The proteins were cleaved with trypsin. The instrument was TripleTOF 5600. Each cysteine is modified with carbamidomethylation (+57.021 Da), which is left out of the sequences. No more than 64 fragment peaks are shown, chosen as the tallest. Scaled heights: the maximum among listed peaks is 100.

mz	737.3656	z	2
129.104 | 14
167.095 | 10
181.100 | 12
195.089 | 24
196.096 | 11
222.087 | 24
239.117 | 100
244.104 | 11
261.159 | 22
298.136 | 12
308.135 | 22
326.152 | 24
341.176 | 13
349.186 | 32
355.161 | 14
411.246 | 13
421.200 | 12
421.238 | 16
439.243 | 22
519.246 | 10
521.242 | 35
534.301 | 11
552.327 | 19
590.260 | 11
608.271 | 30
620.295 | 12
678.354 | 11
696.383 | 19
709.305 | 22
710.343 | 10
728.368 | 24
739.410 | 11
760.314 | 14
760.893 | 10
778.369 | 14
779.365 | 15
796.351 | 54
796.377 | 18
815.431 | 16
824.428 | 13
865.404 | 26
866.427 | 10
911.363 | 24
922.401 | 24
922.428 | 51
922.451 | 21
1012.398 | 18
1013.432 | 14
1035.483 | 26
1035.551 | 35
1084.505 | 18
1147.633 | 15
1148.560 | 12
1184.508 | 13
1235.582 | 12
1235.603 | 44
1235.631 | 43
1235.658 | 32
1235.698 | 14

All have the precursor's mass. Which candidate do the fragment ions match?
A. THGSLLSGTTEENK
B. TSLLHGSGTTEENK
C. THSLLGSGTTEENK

Choose C, THSLLGSGTTEENK. Count of matched b and y ions: 8 for A, 7 for B and 12 for C.

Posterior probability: 99%
Annotation:
129.104 y1-H2O
239.117 b2
261.159 y2
308.135 b3-H2O
326.152 b3
439.243 b4
519.246 y4
534.301 b5-H2O
552.327 b5
620.295 y5
678.354 b7-H2O
696.383 b7
728.368 precursor-H2O++
778.369 y7
865.404 y8
922.401 y9
1035.483 y10
1084.505 b11
1148.560 y11
1235.603 y12